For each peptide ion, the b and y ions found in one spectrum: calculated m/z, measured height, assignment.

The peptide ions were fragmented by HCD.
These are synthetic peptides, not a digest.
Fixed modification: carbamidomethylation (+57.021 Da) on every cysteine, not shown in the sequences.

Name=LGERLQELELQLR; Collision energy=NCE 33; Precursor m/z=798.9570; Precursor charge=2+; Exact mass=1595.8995
175.119 [80] [y1] 456.257 [40] [b4] 529.346 [80] [y4] 534.788 [20] [b9++] 649.383 [80] [y10++] 658.388 [20] [y5]
771.472 [60] [y6] 826.442 [60] [b7] 900.515 [40] [y7] 939.526 [20] [b8] 1028.573 [60] [y8] 1068.568 [100] [b9]
1141.658 [60] [y9] 1181.652 [40] [b10] 1309.711 [40] [b11] 1422.795 [20] [b12]

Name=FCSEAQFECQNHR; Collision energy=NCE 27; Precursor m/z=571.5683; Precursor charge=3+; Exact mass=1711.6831
175.119 [3] [y1] 308.106 [19] [b2] 312.178 [3] [y2] 357.659 [2] [y5++] 395.138 [1] [b3] 422.180 [2] [y6++]
426.221 [3] [y3] 495.714 [5] [y7++] 554.279 [3] [y4] 559.743 [5] [y8++] 595.262 [17] [y9++] 659.783 [9] [y10++]
703.299 [100] [y11++] 714.310 [11] [y5] 723.277 [3] [b6] 783.315 [34] [y12++] 843.353 [9] [y6] 990.421 [11] [y7]
1118.480 [2] [y8] 1189.517 [2] [y9]

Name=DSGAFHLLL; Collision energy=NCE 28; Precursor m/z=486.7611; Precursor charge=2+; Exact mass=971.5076
132.102 [100] [y1] 203.066 [84] [b2] 245.186 [33] [y2] 260.088 [20] [b3] 308.130 [5] [b6++] 331.125 [15] [b4]
357.221 [2] [y6++] 358.270 [2] [y3] 364.672 [10] [b7++] 385.732 [3] [y7++] 421.214 [4] [b8++] 429.248 [7] [y8++]
478.193 [2] [b5] 495.329 [19] [y4] 615.252 [27] [b6] 642.397 [32] [y5] 713.434 [13] [y6] 728.336 [61] [b7]
770.456 [81] [y7] 841.420 [41] [b8] 857.488 [4] [y8]

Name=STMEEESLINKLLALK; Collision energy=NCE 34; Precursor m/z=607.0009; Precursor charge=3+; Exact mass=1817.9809
147.113 [65] [y1] 189.087 [100] [b2] 260.197 [46] [y2] 320.127 [3] [b3] 331.234 [45] [y3] 400.274 [7] [y7++]
444.318 [31] [y4] 449.170 [4] [b4] 456.816 [11] [y8++] 513.358 [6] [y9++] 556.874 [29] [y10++] 557.402 [37] [y5]
621.395 [34] [y11++] 685.497 [20] [y6] 685.916 [66] [y12++] 750.438 [100] [y13++] 799.540 [77] [y7] 815.958 [68] [y14++]
866.482 [4] [y15++] 912.624 [61] [y8] 1025.708 [21] [y9] 1112.740 [31] [y10] 1241.783 [15] [y11] 1370.825 [8] [y12]
1499.868 [3] [y13]

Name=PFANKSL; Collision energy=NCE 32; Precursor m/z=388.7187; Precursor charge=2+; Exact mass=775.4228
132.102 [71] [y1] 219.134 [65] [y2] 245.128 [100] [b2] 316.166 [47] [b3] 323.171 [22] [b6++] 347.229 [95] [y3]
430.208 [39] [b4] 532.309 [68] [y5] 558.303 [16] [b5] 645.336 [10] [b6] 679.377 [85] [y6]

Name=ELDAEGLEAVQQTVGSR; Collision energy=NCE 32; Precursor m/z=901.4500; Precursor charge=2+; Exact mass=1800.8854
175.119 [15] [y1] 243.134 [11] [b2] 262.151 [8] [y2] 319.172 [51] [y3] 358.161 [25] [b3] 418.241 [22] [y4]
429.198 [18] [b4] 519.289 [28] [y5] 558.241 [8] [b5] 615.262 [17] [b6] 647.347 [34] [y6] 728.346 [11] [b7]
775.406 [84] [y7] 874.474 [61] [y8] 945.511 [93] [y9] 1074.554 [100] [y10] 1187.638 [23] [y11] 1244.659 [90] [y12]
1373.702 [25] [y13] 1444.739 [8] [y14] 1559.766 [7] [y15]

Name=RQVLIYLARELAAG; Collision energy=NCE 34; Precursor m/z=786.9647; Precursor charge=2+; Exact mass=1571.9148
147.076 [17] [y2] 218.114 [14] [y3] 285.167 [16] [b2] 384.235 [11] [b3] 443.779 [24] [b7++] 479.298 [11] [b8++]
497.319 [19] [b4] 557.348 [62] [b9++] 610.404 [91] [b5] 621.870 [52] [b10++] 678.411 [20] [b11++] 687.378 [23] [y7]
713.930 [57] [b12++] 749.449 [52] [b13++] 773.467 [72] [b6] 800.462 [34] [y8] 886.551 [67] [b7] 957.588 [52] [b8]
963.526 [79] [y9] 1076.610 [52] [y10] 1189.694 [74] [y11] 1288.762 [71] [y12] 1416.821 [100] [y13]